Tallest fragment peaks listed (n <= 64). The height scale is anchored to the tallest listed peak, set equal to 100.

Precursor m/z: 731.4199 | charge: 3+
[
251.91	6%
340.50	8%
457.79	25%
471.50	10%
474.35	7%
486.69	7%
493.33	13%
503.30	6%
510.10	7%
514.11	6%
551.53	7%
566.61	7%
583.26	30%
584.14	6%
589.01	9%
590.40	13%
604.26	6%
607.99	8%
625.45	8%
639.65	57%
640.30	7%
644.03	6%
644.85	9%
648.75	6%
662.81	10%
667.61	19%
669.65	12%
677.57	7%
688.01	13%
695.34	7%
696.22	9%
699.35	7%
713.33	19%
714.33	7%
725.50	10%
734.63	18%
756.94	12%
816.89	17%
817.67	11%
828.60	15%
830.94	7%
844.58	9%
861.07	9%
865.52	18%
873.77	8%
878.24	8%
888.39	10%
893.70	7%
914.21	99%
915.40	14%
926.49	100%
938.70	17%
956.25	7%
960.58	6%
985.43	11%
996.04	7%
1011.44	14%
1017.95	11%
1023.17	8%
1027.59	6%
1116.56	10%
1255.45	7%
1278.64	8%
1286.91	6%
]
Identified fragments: 926.49: y16(2+), 914.21: y8, 639.65: b12(2+), 583.26: b11(2+), 457.79: y8(2+), 915.40: y8+i, 1011.44: y18(2+), 688.01: y6 or b13(2+), 725.50: p-H2O(3+), 696.22: b7, 878.24: y15(2+), 1023.17: b19(2+), 1278.64: b12, 1255.45: y11, 514.11: y9(2+)
Top candidate: VAGIPEEKLEVLPEITDVIK [0.99]
Mods: none | Chemical formula: C100H170N22O32 | Theoretical neutral mass: 2191.2352 Da | Mass error: +1.2 ppm | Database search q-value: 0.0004 | Protein: Lipid II isoglutaminyl synthase (glutamine-hydrolyzing) subunit MurT (murT, A0A2T5IN84) | Residues: 394-413 | Taxon: Trichococcus patagoniensis | Precursor neutral mass: 2191.238 Da | Stretches of unproven order: V1-A2, G3-I4, K8-L9, E10-V11, P13-I19

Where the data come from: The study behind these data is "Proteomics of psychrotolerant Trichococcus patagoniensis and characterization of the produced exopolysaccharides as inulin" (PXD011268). Taxonomy: Trichococcus patagoniensis. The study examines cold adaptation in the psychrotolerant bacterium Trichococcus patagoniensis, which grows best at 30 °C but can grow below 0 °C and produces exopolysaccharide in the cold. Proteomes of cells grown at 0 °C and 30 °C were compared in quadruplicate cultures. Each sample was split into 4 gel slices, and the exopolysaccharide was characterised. The sample: strain: DSM 18806T; material: cells; treatment: growth at 30 °C; extract: French press lysate, in-gel tryptic digest; fraction: gel slice b. The protease here was trypsin. Note that the data were acquired on LTQ Orbitrap with CID fragmentation. Fragment m/z values are accurate only to about 0.5.